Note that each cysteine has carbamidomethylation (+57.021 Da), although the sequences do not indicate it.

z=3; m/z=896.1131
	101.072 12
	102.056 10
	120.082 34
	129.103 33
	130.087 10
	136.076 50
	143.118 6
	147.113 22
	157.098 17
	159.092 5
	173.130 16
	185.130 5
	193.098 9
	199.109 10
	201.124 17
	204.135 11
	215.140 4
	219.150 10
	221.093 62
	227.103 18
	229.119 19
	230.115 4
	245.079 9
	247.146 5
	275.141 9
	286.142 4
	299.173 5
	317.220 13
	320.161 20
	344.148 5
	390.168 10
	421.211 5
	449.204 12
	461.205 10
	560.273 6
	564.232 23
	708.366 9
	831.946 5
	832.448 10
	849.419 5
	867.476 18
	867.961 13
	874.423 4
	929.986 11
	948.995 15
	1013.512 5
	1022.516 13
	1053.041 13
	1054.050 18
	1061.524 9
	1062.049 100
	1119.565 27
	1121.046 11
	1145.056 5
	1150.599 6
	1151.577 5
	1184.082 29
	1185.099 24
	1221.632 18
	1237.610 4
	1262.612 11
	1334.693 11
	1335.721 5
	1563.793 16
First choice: YGVEDPEYAVTQLAQTTMRSELGK (0.99)
Monoisotopic mass: 2685.2956 Da
Precursor error: +8.1 ppm
Cleavages seen: 17 of 23
Taxon: Homo sapiens
What each peak is: 147.113 [y1+], 204.135 [y2+], 317.220 [y3+], 1022.516 [y9+], 1150.599 [y10+], 1221.632 [y11+], 1334.693 [y12+], 1563.793 [y14+], 831.946 [y15++], 867.476 [y16++], 948.995 [y17++], 1013.512 [y18++], 1062.049 [y19++], 1119.565 [y20++], 1184.082 [y21++], 221.093 [b2+], 320.161 [b3+], 449.204 [b4+], 564.232 [b5+], 1121.046 [b20++], 129.103 [y1-H2O+], 130.087 [y1-NH3+], 1053.041 [y19-H2O++], 193.098 [a2+], 421.211 [a4+], 157.098 [internal GV], 173.130 [internal VT-CO], 185.130 [internal LA], 199.109 [internal PE-CO], 201.124 [internal VT], 227.103 [internal PE], 229.119 [internal VE], 230.115 [internal TQ], 245.079 [internal ED], 286.142 [internal GVE], 344.148 [internal VED], 390.168 [internal PEY], 461.205 [internal PEYA], 560.273 [internal PEYAV], 101.072 [imm. Q], 102.056 [imm. E], 136.076 [imm. Y]

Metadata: Derived from Homo sapiens. Ion dissociation was performed by HCD.